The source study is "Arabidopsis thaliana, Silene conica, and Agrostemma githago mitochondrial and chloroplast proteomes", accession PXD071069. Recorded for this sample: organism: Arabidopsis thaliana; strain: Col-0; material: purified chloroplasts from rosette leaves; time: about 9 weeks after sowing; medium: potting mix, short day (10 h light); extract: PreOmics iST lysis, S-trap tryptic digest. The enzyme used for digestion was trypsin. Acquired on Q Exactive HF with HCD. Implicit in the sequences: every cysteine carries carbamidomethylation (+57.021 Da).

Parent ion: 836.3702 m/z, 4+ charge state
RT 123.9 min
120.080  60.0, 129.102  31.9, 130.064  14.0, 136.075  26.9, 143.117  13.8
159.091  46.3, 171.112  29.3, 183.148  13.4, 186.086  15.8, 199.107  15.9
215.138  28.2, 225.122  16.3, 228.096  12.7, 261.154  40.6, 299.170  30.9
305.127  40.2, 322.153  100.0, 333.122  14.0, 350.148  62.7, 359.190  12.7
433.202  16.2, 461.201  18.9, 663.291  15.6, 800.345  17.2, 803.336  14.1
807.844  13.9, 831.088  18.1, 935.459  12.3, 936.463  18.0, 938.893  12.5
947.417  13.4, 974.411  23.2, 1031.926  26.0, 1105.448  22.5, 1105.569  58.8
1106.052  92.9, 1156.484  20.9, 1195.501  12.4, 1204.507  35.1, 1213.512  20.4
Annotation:
y2 +NK	261.154
y4 +GD	433.202
y6 +TE	663.291
y7 +H	800.345
y8 +F	947.417
y10 +HE	1213.512
y13(2+) +CQL	807.844
y15(2+) +FD	938.893
y16(2+) +A	974.411
y17(2+) +D	1031.926
y18(2+) +F	1105.448
y20(2+) +PT	1204.507
y20(3+)	803.336
b2 +WY	350.148
b8	935.459
y1-H2O	129.102
y10-H2O	1195.501
a2	322.153
int. GL-CO	143.117
int. GL	171.112
int. PT	199.107
int. IT	215.138
int. ITSG	359.190
int. PTFD	461.201
imm F	120.080
imm Y	136.075
imm W	159.091
Plausible peptides:
  WYITSGLNPTFDAFDCQLHEFHTEGDNK	strong, 90%
Modified residues: only the fixed ones | Molecular formula: C150H208N38O48S | Calculated monoisotopic mass: 3341.4724 Da | Error: -6.2 ppm | Bond coverage: 13 of 27 | Precursor neutral mass: 3341.452 Da